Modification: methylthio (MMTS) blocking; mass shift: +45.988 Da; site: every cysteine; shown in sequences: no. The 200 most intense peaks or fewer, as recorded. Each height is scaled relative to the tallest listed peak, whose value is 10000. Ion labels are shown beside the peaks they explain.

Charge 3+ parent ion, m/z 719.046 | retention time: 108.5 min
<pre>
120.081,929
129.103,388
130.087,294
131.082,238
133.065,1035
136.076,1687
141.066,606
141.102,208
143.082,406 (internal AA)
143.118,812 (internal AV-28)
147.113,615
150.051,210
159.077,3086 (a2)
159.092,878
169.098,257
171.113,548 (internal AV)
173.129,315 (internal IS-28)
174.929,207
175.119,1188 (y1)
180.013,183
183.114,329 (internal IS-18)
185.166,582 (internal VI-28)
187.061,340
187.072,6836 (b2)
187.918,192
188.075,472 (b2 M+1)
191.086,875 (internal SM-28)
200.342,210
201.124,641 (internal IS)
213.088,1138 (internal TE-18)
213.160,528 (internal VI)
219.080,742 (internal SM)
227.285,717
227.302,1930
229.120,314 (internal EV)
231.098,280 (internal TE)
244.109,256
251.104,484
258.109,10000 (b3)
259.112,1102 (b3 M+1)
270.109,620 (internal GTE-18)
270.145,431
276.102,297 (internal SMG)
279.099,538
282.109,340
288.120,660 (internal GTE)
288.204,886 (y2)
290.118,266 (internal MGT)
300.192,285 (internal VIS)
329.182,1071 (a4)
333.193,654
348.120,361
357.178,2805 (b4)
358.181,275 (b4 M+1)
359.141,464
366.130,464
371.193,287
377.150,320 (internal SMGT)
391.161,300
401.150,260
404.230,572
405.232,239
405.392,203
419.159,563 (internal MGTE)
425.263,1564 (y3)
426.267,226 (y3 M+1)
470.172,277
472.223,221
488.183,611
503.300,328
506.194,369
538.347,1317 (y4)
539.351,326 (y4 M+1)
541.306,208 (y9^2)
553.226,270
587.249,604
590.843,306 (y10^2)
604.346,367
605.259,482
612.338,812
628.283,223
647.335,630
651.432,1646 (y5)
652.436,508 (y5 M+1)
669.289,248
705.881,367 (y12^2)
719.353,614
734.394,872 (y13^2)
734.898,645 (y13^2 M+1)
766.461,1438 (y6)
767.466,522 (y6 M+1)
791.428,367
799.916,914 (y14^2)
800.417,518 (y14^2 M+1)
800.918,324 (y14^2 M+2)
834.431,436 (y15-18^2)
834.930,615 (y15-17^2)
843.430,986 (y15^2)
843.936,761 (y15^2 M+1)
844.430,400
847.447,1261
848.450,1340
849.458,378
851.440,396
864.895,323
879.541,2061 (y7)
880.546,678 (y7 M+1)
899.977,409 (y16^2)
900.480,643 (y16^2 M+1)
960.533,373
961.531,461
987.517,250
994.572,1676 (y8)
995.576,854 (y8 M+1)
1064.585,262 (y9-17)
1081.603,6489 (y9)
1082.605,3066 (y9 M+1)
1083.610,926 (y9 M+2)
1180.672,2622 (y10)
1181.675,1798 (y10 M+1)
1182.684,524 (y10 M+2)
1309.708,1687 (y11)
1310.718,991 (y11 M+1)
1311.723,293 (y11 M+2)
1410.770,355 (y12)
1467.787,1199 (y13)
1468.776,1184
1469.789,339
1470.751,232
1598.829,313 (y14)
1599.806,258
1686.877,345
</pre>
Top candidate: DAAVISMGTEVSDLDLLHIR (highly likely)
Modifications: none; Monoisotopic mass: 2154.0991 Da; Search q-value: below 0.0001; From protein: Probable nucleolar protein 5-2 (NOP5-2, Q9MAB3); Taxon: Arabidopsis thaliana

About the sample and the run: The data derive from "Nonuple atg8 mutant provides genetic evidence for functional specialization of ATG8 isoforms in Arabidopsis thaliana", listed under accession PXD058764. Sample origin: Arabidopsis thaliana. Recorded for this sample: strain: Col-0; material: seedlings, 7-day-old; extract: streptavidin pull-down of biotinylated proteins, on-bead trypsin digest. Cleavage enzyme: trypsin. MS2 spectra: HCD, acquired on Orbitrap Exploris 480.